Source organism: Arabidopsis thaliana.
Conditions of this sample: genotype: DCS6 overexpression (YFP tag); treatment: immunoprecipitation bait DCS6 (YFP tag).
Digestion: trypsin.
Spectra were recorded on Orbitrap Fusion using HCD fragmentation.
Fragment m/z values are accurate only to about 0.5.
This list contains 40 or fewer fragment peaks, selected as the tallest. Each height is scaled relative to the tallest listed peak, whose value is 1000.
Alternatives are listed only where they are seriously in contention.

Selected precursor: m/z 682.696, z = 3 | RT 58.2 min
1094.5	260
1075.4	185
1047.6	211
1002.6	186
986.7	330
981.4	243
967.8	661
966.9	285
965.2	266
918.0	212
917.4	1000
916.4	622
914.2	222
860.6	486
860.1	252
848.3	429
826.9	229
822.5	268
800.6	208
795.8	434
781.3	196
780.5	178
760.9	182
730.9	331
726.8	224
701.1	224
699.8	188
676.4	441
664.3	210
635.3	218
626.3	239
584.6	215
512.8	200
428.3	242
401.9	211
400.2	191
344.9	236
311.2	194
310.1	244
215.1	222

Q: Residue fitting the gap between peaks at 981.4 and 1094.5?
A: The gap is 113.1, which matches leucine or isoleucine (L/I), residue mass 113.1.

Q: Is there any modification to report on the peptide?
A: No, none to report.

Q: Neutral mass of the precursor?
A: The calculation (m/z − 1.00728) × 3 returns 2045.066 Da.

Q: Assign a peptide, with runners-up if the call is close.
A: LTLEELRPLPEETNTYK
Probability: 99%

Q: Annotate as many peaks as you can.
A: 310.1 y2+, 626.3 y5+, 981.4 y8+, 1094.5 y9+, 730.9 y12++, 795.8 y13++, 916.4 y15++, 966.9 y16++, 215.1 b2+, 428.3 b7++, 1047.6 b9-H2O+, 860.1 y14++ or b15-H2O++